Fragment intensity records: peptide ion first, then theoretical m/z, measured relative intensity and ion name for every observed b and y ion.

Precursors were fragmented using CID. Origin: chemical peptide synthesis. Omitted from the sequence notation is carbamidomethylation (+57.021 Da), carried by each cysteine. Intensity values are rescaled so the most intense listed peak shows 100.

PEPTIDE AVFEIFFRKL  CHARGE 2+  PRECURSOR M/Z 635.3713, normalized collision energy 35
260.197 5 y2
318.181 9 b3
355.721 1 y5²⁺
412.263 10 y6²⁺
416.298 14 y3
447.224 27 b4
476.784 9 y7²⁺
505.777 5 b8²⁺
550.319 100 y8²⁺
560.308 16 b5
563.366 35 y4
569.824 10 b9²⁺
599.853 23 y9²⁺
707.376 6 b6
710.435 82 y5
823.519 47 y6
854.445 4 b7
952.561 22 y7
1010.546 27 b8
1099.630 21 y8
1138.641 3 b9

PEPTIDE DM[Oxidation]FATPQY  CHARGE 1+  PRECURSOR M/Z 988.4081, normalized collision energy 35
407.193 100 y3
410.138 2 b3
481.175 2 b4
508.240 16 y4
579.277 2 y5
582.223 30 b5
679.276 1 b6
726.346 6 y6
807.334 16 b7

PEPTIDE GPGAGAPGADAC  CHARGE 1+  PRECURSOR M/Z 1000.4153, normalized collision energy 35
411.199 2 b6
508.251 1 b7
565.273 2 b8
590.224 100 y6
636.310 5 b9
661.261 7 y7
718.282 5 y8
751.337 17 b10
789.320 2 y9
822.374 10 b11
846.341 5 y10
943.394 1 y11

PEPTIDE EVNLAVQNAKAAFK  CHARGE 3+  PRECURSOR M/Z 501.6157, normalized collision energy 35
183.113 1 y3²⁺
229.118 1 b2
375.219 3 y7²⁺
439.248 36 y8²⁺
488.782 56 y9²⁺
524.301 100 y10²⁺
580.843 9 y11²⁺
635.388 25 y6
637.864 19 y12²⁺

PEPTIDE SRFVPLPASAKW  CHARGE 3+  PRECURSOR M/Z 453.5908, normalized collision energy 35
205.097 2 y1
294.169 26 b5²⁺
330.179 100 y6²⁺
350.711 47 b6²⁺
399.237 8 b7²⁺
404.229 3 y3
434.756 10 b8²⁺
435.248 9 y8²⁺
478.272 5 b9²⁺
490.277 5 b4
491.261 10 y4
558.316 1 y10²⁺
562.298 6 y5
577.838 3 b11²⁺
659.351 36 y6
700.414 52 b6